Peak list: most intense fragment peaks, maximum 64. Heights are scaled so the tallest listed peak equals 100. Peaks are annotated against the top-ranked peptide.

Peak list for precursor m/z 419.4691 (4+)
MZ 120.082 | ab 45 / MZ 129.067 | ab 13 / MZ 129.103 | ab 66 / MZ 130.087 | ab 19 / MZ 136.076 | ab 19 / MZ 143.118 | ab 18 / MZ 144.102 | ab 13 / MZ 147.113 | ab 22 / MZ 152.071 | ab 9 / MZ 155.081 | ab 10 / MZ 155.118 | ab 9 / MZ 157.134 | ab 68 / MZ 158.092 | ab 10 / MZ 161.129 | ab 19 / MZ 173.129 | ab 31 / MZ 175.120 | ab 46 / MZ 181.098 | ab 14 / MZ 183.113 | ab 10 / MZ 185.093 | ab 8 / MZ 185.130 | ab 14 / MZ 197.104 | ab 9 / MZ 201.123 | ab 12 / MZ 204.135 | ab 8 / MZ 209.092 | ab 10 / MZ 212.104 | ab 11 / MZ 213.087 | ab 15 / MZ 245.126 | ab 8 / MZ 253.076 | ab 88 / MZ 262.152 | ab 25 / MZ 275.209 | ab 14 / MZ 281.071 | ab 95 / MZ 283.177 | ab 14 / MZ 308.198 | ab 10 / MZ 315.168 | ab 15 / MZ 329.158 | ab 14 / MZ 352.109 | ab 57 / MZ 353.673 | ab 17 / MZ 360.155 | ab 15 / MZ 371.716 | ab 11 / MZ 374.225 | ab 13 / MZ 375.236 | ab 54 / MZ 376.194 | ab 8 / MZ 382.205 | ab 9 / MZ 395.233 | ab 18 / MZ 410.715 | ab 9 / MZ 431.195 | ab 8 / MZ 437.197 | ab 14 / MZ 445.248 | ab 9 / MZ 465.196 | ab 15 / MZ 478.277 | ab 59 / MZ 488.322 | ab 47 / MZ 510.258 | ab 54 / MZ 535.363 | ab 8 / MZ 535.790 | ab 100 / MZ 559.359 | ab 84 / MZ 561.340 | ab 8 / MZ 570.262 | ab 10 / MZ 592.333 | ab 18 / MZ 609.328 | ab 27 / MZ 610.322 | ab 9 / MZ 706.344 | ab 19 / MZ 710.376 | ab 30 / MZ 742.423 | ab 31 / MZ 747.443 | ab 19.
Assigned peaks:
  120.082 imm F
  129.103 y1-18
  130.087 y1-17
  147.113 y1
  158.092 b3^2
  275.209 y2
  374.225 y6^2
  510.258 b14^3
  535.363 y4
  747.443 y6
Top candidate: ASRPNDSEAPDFIKK (fairly confident)
Modifications: none
Calculated mass: 1673.8373 Da
Error: +6.0 ppm
Cleavages seen: 5 of 14
Species: Kuenenia stuttgartiensis
Precursor neutral mass: 1673.847 Da
Order not shown by the fragments: A1-R3, P4-A9, P10-D11, F12-I13

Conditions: The study's record names Candidatus Kuenenia stuttgartensis and Candidatus Brocadia sapporoensis. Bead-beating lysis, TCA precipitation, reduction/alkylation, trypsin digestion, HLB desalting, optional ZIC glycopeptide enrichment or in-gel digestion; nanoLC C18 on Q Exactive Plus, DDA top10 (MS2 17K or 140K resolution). Recorded for this sample: material: enrichment culture biomass. Proteins were cut into peptides with trypsin. These are HCD spectra.